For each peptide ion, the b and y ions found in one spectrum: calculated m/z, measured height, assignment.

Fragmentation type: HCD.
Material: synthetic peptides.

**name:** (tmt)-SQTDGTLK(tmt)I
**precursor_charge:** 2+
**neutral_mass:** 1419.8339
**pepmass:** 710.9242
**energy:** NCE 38
ProductMz,INTENSITY,label
317.202,350,b1
445.261,300,b2
489.360,390,y2
546.308,150,b3
602.444,170,y3
645.377,500,b8++
661.335,999,b4
703.492,60,y4
718.357,100,b5
760.513,689,y5
819.405,230,b6
875.540,140,y6
932.489,180,b7
976.588,150,y7
1104.646,90,y8
END

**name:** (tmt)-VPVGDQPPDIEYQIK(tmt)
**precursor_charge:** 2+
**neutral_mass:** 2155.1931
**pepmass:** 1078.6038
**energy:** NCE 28
ProductMz,INTENSITY,label
329.239,999,b1
376.276,230,y1
426.291,20,b2
489.360,90,y2
525.360,100,b3
582.381,30,b4
617.418,80,y3
666.374,170,y9++
697.408,699,b5
730.403,20,y10++
780.482,150,y4
825.467,370,b6
909.524,80,y5
914.488,839,y14++
922.520,40,b7
1022.608,240,y6
1134.599,140,b9
1234.688,90,y8
1247.683,50,b10
1331.741,460,y9
1376.726,60,b11
1459.799,230,y10
1539.789,20,b12
1631.848,40,y12
1827.969,160,y14
END

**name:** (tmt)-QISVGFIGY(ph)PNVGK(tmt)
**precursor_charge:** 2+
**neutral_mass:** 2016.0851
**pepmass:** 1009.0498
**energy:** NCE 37
ProductMz,INTENSITY,label
358.229,999,b1
376.276,470,y1
433.297,669,y2
471.313,509,b2
532.366,220,y3
558.345,629,b3
646.409,60,y4
657.413,350,b4
714.435,370,b5
743.461,999,y5
861.503,470,b6
974.587,240,b7
986.491,70,y6
1031.609,210,b8
1043.512,260,y7
1156.596,80,y8
1274.638,140,b9
1303.665,50,y9
1360.686,130,y10
END

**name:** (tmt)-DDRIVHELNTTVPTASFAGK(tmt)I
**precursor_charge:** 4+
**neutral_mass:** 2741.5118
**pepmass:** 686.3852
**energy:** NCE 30
ProductMz,INTENSITY,label
132.102,10,y1
345.197,60,b1
382.747,30,y5++
474.923,20,b10+++
489.360,70,y2
508.605,30,b11+++
541.628,20,b12+++
546.381,579,y3
547.793,20,b7++
560.832,140,y9++
604.335,20,b8++
607.662,30,b14+++
617.418,460,y4
631.341,20,b15+++
660.351,40,b16+++
661.357,60,b9++
711.881,60,b10++
762.404,300,b11++
764.487,100,y5
811.939,999,b12++
851.519,120,y6
889.498,20,y15++
910.989,60,b14++
922.556,30,y7
946.507,30,b15++
990.023,70,b16++
1120.656,50,y9
END

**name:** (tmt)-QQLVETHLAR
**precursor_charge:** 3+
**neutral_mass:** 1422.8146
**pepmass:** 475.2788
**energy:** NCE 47
ProductMz,INTENSITY,label
175.119,470,y1
246.156,140,y2
248.653,70,y4++
358.229,739,b1
359.240,290,y3
486.287,999,b2
496.299,110,y4
597.347,110,y5
599.371,260,b3
698.440,60,b4
726.389,80,y6
825.458,40,y7
827.482,20,b5
END

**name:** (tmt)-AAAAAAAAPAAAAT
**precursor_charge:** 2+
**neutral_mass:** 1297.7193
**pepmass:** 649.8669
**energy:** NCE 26
ProductMz,INTENSITY,label
120.066,10,y1
191.103,20,y2
333.177,10,y4
443.282,20,b3
501.267,180,y6
514.319,30,b4
572.304,20,y7
585.356,50,b5
656.393,100,b6
727.430,220,b7
798.467,999,b8
966.557,40,b10
1037.594,40,b11
1108.631,40,b12
END

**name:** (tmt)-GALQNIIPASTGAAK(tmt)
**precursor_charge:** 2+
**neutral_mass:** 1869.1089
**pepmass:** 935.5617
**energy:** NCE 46
ProductMz,INTENSITY,label
287.192,390,b1
358.229,849,b2
376.276,280,y1
447.313,180,y2
471.313,549,b3
518.350,70,y3
575.371,120,y4
599.371,689,b4
676.419,50,y5
713.414,999,b5
763.451,60,y6
826.498,140,b6
834.488,30,y7
931.541,110,y8
939.582,30,b7
END

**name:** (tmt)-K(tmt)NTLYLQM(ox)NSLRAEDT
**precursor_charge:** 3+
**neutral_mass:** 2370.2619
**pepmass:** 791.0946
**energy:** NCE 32
ProductMz,INTENSITY,label
120.066,30,y1
235.092,60,y2
294.218,60,b1++
351.239,89,b2++
401.763,403,b3++
458.305,760,b4++
539.837,999,b5++
587.428,15,b1
591.273,60,y5
596.379,537,b6++
660.408,432,b7++
704.357,45,y6
733.926,45,b8++
790.947,119,b9++
834.463,30,b10++
905.432,89,y8
915.603,45,b4
1052.468,45,y9
1078.666,60,b5
1180.526,30,y10
1191.750,30,b6
1293.610,15,y11
1456.674,15,y12
END

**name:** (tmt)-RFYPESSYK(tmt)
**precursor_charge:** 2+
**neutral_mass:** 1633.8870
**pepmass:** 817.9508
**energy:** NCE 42
ProductMz,INTENSITY,label
376.276,999,y1
386.271,909,b1
533.340,180,b2
539.339,360,y2
626.371,320,y3
696.403,240,b3
713.403,330,y4
842.446,80,y5
922.498,330,b5
939.498,699,y6
1102.562,110,y7
1249.630,90,y8
END

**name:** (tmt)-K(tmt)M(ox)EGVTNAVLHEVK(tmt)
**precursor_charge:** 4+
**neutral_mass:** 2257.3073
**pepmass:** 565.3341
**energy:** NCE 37
ProductMz,INTENSITY,label
294.218,20,b1++
371.226,480,y4++
376.276,370,y1
427.768,80,y5++
432.257,30,b3++
460.767,40,b4++
475.344,619,y2
510.302,110,b5++
552.317,60,b11+++
560.825,130,b6++
569.843,10,y8++
595.331,60,b12+++
604.387,789,y3
617.847,599,b7++
620.367,20,y9++
653.365,999,b8++
698.411,10,y11++
702.900,539,b9++
741.446,420,y4
759.442,200,b10++
762.933,10,y12++
854.530,130,y5
953.598,10,y6
END